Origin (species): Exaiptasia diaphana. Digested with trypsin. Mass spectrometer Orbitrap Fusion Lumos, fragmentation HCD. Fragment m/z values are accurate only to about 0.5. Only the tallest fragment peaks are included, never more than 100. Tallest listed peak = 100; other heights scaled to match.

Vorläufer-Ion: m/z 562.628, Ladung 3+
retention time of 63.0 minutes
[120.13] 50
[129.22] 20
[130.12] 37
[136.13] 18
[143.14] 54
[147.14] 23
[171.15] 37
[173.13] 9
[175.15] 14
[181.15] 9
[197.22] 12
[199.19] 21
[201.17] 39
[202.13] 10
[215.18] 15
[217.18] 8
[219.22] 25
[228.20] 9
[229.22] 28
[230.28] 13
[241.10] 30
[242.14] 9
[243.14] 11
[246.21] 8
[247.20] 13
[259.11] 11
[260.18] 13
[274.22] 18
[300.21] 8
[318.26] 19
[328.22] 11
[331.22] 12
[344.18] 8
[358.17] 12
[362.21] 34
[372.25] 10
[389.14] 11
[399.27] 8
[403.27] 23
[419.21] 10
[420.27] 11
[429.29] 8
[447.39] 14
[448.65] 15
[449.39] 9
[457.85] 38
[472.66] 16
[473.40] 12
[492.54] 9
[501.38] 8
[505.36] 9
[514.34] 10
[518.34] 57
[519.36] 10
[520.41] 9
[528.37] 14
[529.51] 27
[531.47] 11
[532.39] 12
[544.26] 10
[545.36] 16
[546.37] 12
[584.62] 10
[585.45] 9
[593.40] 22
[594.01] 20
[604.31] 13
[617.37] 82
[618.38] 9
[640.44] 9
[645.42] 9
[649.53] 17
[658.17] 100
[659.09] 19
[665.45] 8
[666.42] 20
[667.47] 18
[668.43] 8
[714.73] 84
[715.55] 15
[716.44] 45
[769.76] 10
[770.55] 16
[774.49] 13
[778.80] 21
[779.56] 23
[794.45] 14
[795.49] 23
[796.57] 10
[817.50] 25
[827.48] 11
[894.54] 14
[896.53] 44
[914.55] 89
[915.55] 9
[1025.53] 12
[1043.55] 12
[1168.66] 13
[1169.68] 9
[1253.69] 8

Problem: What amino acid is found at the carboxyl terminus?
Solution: It is lysine (K).

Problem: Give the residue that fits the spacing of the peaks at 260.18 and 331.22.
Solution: Gap 71.04: alanine (A), residue mass 71.04.

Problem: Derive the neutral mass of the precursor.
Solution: The calculation (m/z − 1.00728) × 3 returns 1684.862 Da.

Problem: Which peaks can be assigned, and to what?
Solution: 130.12 -> b1 | 147.14 -> y1 | 241.10 -> b2-H2O | 243.14 -> y2-NH3 | 259.11 -> b2 | 260.18 -> y2 | 331.22 -> y3 | 344.18 -> a3 | 372.25 -> b3 | 501.38 -> b4 | 529.51 -> y9 2+ | 531.47 -> y5 | 593.40 -> y10 2+ | 658.17 -> y11 2+ | 714.73 -> y12 2+

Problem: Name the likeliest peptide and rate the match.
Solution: [+42.0106]-SELEQLRQEAEALK
Reliability: 99%

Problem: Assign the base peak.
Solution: m/z 658.17 is assigned as y11 2+, that is, the last 11 residues (EQLRQEAEALK), charge 2+.

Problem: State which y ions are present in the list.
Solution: y1, y2, y3, y5, y9, y10, y11 and y12.

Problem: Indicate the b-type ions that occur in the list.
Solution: b1, b2, b3 and b4.